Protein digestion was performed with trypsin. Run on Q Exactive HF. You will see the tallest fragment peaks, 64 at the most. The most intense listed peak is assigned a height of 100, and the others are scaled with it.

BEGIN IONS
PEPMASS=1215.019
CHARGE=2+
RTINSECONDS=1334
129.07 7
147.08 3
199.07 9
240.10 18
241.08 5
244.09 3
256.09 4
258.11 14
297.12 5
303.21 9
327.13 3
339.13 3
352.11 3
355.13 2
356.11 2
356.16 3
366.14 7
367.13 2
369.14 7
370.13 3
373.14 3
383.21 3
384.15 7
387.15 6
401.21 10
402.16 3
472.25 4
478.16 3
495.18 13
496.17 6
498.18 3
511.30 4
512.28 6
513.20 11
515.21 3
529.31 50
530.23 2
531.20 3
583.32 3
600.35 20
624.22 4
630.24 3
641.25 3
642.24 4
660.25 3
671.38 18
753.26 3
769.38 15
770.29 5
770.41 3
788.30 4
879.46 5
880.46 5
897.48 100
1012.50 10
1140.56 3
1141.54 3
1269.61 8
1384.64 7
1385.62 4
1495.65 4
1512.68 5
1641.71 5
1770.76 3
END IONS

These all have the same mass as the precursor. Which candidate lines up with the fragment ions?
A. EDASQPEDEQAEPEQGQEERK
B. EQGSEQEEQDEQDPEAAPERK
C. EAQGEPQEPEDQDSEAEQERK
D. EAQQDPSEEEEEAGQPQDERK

Select B (EQGSEQEEQDEQDPEAAPERK).

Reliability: high, 99%
Identified fragments: 240.10 b2-H2O | 241.08 b2-NH3 | 244.09 int. QD | 258.11 b2 | 297.12 b3-H2O | 303.21 y2 | 355.13 int. EQD-H2O | 369.14 int. EQE-H2O | 373.14 int. EQD | 384.15 b4-H2O | 387.15 int. EQE | 402.16 b4 | 511.30 y4-H2O | 512.28 y4-NH3 | 513.20 b5-H2O | 515.21 int. QEEQ | 529.31 y4 | 531.20 b5 | 583.32 y5-NH3 | 600.35 y5 | 641.25 b6-H2O | 671.38 y6 | 770.29 b7-H2O | 788.30 b7 | 879.46 y8-H2O | 880.46 y8-NH3 | 897.48 y8 | 1012.50 y9 | 1140.56 y10 | 1269.61 y11 | 1384.64 y12 | 1512.68 y13 | 1770.76 y15